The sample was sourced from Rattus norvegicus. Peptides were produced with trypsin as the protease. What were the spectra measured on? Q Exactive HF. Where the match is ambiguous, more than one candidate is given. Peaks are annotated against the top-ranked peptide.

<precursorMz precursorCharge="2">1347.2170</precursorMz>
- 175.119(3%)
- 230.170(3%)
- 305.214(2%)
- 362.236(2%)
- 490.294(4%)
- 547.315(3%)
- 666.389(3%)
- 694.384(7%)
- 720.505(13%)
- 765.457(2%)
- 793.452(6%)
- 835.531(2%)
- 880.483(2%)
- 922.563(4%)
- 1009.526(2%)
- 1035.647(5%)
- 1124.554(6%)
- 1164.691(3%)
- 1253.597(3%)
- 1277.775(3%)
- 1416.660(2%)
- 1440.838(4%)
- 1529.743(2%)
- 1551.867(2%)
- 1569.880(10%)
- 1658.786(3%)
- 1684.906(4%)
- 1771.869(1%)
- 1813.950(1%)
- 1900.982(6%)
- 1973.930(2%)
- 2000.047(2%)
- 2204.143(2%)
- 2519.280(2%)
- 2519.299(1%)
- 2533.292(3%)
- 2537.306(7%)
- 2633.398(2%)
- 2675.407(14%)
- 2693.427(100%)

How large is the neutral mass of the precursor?
The neutral mass is 2692.419 Da, from (m/z − 1.00728) × 2.

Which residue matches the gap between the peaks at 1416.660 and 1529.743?
They sit 113.083 apart, and that matches leucine or isoleucine (L/I) (residue mass 113.084).

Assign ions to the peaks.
[(175.119, "y1 +R"), (720.505, "y3 +IK[+304.2071]"), (835.531, "y4 +D"), (922.563, "y5 +S"), (1035.647, "y6 +I"), (1164.691, "y7 +E"), (1277.775, "y8 +L"), (1440.838, "y9 +Y"), (1569.880, "y10 +E"), (1684.906, "y11 +D"), (1813.950, "y12 +E"), (1900.982, "y13 +S"), (2000.047, "y14 +V"), (2204.143, "y16 +GF"), (362.236, "b1 +[+304.2071]-G"), (490.294, "b2 +Q"), (547.315, "b3 +G"), (694.384, "b4 +F"), (793.452, "b5 +V"), (880.483, "b6 +S"), (1009.526, "b7 +E"), (1124.554, "b8 +D"), (1253.597, "b9 +E"), (1416.660, "b10 +Y"), (1529.743, "b11 +L"), (1658.786, "b12 +E"), (1771.869, "b13 +I"), (1973.930, "b15 +SD"), (2519.299, "b17 +IK[+304.2071]"), (1551.867, "y10-H2O"), (666.389, "a4"), (765.457, "a5"), (2693.427, "prec"), (305.214, "cleaved tag")]

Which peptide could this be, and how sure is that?
1) [+304.2071]-GQGFVSEDEYLEISDIK[+304.2071]R	0.99

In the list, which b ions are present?
b1, b2, b3, b4, b5, b6, b7, b8, b9, b10, b11, b12, b13, b15 and b17.

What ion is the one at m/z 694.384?
Assignment for m/z 694.384: b4, i.e. the first 4 residues (GQGF), charge 1+.

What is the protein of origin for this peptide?
Opioid-binding protein/cell adhesion molecule (Opcml, P32736), residues 177 to 194.

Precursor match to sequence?
Theory gives m/z 1347.2175; the error is then -0.4 ppm.